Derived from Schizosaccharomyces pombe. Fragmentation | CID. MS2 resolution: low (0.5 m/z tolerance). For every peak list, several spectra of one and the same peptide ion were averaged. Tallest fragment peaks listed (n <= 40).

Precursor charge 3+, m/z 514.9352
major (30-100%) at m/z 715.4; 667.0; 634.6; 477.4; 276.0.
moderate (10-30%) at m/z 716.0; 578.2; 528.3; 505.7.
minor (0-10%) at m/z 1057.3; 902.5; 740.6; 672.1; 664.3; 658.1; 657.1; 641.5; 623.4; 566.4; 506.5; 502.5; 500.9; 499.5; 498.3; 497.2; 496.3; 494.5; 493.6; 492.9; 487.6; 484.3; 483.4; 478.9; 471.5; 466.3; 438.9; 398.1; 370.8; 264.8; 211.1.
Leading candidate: LPSNVYEVLHDTR (99%)
Theoretical neutral mass: 1541.7838 Da
Share of listed intensity explained: 69%
Backbone bonds with an ion: 7 of 12
Species: Schizosaccharomyces pombe
Order not shown by the fragments: S3-N4, V5-E7, H10-D11, T12-R13
Peak identities:
211.1,b2
264.8,y4++
276.0,y2
370.8,y6++
477.4,y12+++
483.4,a5
499.5,b9-H2O++
528.3,y4
566.4,y9++
623.4,y10++ or y5-H2O
634.6,b11++
641.5,y5
658.1,y11-H2O++
667.0,y11++
715.4,y12++
740.6,y6
902.5,b8